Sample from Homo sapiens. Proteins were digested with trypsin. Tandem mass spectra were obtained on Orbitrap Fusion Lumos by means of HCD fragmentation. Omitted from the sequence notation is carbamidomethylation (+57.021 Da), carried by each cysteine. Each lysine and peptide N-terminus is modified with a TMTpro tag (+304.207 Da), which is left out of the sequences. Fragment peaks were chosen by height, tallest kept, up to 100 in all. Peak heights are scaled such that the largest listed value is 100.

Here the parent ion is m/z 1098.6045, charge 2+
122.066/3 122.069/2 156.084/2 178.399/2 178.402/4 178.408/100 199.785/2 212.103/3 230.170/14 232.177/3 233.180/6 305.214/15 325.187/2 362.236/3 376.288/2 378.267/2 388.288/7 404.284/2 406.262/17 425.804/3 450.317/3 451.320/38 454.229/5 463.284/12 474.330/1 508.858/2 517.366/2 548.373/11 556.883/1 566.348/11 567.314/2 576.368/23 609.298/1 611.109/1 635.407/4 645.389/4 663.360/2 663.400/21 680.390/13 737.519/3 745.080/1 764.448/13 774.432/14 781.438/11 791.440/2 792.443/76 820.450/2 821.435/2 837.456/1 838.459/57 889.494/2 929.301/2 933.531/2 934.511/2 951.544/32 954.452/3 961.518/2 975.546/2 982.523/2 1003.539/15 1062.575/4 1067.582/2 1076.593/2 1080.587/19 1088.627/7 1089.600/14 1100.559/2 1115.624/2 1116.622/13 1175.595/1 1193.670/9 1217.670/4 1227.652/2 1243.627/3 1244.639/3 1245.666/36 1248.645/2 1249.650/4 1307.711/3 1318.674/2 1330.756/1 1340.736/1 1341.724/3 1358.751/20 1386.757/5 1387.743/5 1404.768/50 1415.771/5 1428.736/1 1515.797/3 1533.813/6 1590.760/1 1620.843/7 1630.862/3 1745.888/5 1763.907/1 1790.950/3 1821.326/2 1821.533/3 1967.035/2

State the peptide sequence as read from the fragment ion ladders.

The precursor ion (m/z 1098.6045, charge 2+) has a neutral mass of 2195.194 Da.

With water plus a proton (19.018) as the starting point, the y ladder from the C-terminus reads:
y1 451.320: +432.302 = K(+304.21)
y2 566.348: +115.028 = D
y3 680.390: +114.042 = N
y4 781.438: +101.048 = T
y5 838.459: +57.021 = G
y6 951.544: +113.085 = L/I
y7 1080.587: +129.043 = E
y8 1193.670: +113.083 = L/I
y9 1307.711: +114.041 = N
y10 1404.768: +97.057 = P
y11 1533.813: +129.045 = E
y12 1620.843: +87.030 = S
y14 1790.950: +170.107 = possibly A + V, or G + L/I
From the last y ion to the intact peptide (MH+): 405.25 = T with the terminal +304.21

The b series is read from the N-terminus and starts from a proton (1.007):
b1 406.262: +405.255 = T with the terminal +304.21
b2 463.284: +57.022 = G
b3 576.368: +113.084 = L/I
b4 663.400: +87.032 = S
b5 792.443: +129.043 = E
b6 889.494: +97.051 = P
b7 1003.539: +114.045 = N
b8 1116.622: +113.083 = L/I
b9 1245.666: +129.044 = E
b10 1358.751: +113.085 = L/I
b11 1415.771: +57.020 = G
b13 1630.862: +215.091 = possibly N + T, or Q + S
b14 1745.888: +115.026 = D
From the last b ion to the whole peptide (MH+, less water): 432.30 = K(+304.21)

The assignment is TGLSEPNLEIGTNDK, and calculation gives its mass as 2195.193 Da. The mass differences alone cannot distinguish L from I.

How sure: confident
Identified fragments: y1 = 451.320 | y2 = 566.348 | y3 = 680.390 | y4 = 781.438 | y5 = 838.459 | y6 = 951.544 | y7 = 1080.587 | y8 = 1193.670 | y9 = 1307.711 | y10 = 1404.768 | y11 = 1533.813 | y12 = 1620.843 | y14 = 1790.950 | b1 = 406.262 | b2 = 463.284 | b3 = 576.368 | b4 = 663.400 | b5 = 792.443 | b6 = 889.494 | b7 = 1003.539 | b8 = 1116.622 | b9 = 1245.666 | b10 = 1358.751 | b11 = 1415.771 | b13 = 1630.862 | b14 = 1745.888 | y3-NH3 = 663.360 | y5-H2O = 820.450 | y5-NH3 = 821.435 | y6-H2O = 933.531 | y6-NH3 = 934.511 | y7-H2O = 1062.575 | y10-H2O = 1386.757 | y10-NH3 = 1387.743 | y11-H2O = 1515.797 | b4-H2O = 645.389 | b5-H2O = 774.432 | b9-H2O = 1227.652 | b10-H2O = 1340.736 | b10-NH3 = 1341.724 | a1 = 378.267 | a3 = 548.373 | a4 = 635.407 | a5 = 764.448 | a7 = 975.546 | a8 = 1088.627 | a9 = 1217.670 | a10 = 1330.756 | precursor-H2O++ = 1089.600 | internal PN = 212.103 | internal PNL = 325.187 | internal EPNL = 454.229 | internal PNLEI = 567.314 | intact tag = 305.214